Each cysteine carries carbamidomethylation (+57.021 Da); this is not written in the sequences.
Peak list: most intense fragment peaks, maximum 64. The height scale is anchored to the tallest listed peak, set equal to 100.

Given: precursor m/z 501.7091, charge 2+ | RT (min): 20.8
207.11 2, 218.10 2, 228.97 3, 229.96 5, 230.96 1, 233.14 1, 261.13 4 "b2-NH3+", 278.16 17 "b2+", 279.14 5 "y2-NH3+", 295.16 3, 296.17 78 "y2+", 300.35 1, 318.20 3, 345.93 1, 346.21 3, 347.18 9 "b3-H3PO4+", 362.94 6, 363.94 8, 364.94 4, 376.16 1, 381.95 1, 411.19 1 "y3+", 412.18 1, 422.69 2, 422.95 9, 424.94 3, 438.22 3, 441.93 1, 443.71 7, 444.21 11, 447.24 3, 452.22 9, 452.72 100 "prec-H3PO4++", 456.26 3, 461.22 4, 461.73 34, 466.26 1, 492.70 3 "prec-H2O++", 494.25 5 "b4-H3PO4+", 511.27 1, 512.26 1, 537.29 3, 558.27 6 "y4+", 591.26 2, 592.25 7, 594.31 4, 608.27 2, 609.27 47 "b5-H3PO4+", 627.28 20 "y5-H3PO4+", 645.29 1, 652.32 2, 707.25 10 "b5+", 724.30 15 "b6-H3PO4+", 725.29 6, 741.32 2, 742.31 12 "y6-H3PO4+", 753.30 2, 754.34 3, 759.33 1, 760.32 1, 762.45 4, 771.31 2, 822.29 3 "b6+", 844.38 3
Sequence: R(+6)DS(ph)FDDR(+6)
How sure: 99%
PTMs: a heavy SILAC label on R1, phosphorylation on S3 and a heavy SILAC label on R7
Molecular formula: C24[13C]12H56N13O18P
Backbone bonds with an ion: 5 of 6
Observed mass: 1001.404 Da
Order not shown by the fragments: R1-D2

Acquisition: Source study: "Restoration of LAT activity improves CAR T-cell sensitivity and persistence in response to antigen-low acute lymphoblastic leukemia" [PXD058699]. Organism: Homo sapiens. The sample: strain: Jurkat (CD22BBz CAR clone) co-incubated with NALM6; material: cells; time: 15 min co-incubation; extract: phosphopeptides (TiO2 and Fe-NTA enrichment); fraction: high pH fraction 11. Protease used: trypsin. For these measurements the instrument was Q Exactive HF-X and fragmentation was done by HCD.